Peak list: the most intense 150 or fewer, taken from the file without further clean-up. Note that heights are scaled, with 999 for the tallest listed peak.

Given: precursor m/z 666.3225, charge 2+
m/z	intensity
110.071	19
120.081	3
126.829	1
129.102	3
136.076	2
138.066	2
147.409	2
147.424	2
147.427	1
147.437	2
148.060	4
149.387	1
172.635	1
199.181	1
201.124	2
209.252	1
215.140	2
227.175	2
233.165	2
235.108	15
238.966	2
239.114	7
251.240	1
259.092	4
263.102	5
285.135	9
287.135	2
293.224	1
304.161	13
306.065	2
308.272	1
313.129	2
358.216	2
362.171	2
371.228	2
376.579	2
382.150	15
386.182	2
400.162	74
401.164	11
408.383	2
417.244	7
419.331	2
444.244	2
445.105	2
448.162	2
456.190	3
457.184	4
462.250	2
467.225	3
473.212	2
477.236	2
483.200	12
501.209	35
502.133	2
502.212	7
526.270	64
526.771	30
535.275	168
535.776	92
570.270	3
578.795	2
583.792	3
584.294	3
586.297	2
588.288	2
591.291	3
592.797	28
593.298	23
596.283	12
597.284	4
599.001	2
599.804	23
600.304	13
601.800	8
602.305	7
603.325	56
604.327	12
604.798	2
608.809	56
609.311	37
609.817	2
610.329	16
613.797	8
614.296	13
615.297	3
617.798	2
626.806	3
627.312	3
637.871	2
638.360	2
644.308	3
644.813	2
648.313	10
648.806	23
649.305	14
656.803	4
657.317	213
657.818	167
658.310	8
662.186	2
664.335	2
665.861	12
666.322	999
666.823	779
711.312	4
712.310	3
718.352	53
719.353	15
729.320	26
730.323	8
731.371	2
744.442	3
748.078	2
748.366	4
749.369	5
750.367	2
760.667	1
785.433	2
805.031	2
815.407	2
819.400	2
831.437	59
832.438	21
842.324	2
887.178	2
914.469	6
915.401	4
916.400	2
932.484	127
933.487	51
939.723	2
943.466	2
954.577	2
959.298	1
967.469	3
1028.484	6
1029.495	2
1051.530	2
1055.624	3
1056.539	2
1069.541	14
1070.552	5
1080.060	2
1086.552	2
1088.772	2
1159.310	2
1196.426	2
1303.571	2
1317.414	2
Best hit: DFHTIDWLRE (firm)
PTMs: none; Share of listed intensity explained: 93%; Bond coverage: 9 of 9; Measured neutral mass: 1330.630 Da; Residues the ladder does not order: none
Fragment ions:
- 110.071: imm H
- 120.081: imm F
- 148.060: y1
- 215.140: int. TI
- 235.108: a2
- 239.114: int. HT
- 263.102: b2
- 285.135: int. FH
- 287.135: y2-NH3
- 304.161: y2
- 382.150: b3-H2O
- 386.182: int. FHT
- 400.162: b3
- 401.164: b3 iso1
- 417.244: y3
- 467.225: int. HTID
- 473.212: a4
- 483.200: b4-H2O
- 501.209: b4
- 502.212: b4 iso1
- 526.270: y8-H2O^2
- 526.771: y8-H2O^2 iso1
- 535.275: y8^2
- 535.776: y8^2 iso1
- 583.792: b9-H2O^2
- 584.294: b9-H2O^2 iso1
- 586.297: y4-NH3
- 592.797: b9^2
- 593.298: b9^2 iso1
- 596.283: b5-H2O
- 597.284: b5-H2O iso1
- 599.804: y9-H2O^2
- 600.304: y9-H2O^2 iso1
- 603.325: y4
- 604.327: y4 iso1
- 608.809: y9^2
- 609.311: y9^2 iso1
- 609.817: y9^2 iso2
- 614.296: b5
- 615.297: b5 iso1
- 657.317: p-H2O^2
- 657.818: p-H2O^2 iso1
- 666.322: p^2
- 666.823: p^2 iso1
- 711.312: b6-H2O
- 712.310: b6-H2O iso1
- 718.352: y5
- 719.353: y5 iso1
- 729.320: b6
- 730.323: b6 iso1
- 831.437: y6
- 832.438: y6 iso1
- 914.469: y7-H2O
- 915.401: b7
- 916.400: b7 iso1
- 932.484: y7
- 933.487: y7 iso1
- 1028.484: b8
- 1029.495: b8 iso1
- 1051.530: y8-H2O
- 1069.541: y8
- 1070.552: y8 iso1

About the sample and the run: How were the ions fragmented? By HCD. Sample: chemically synthesised peptides.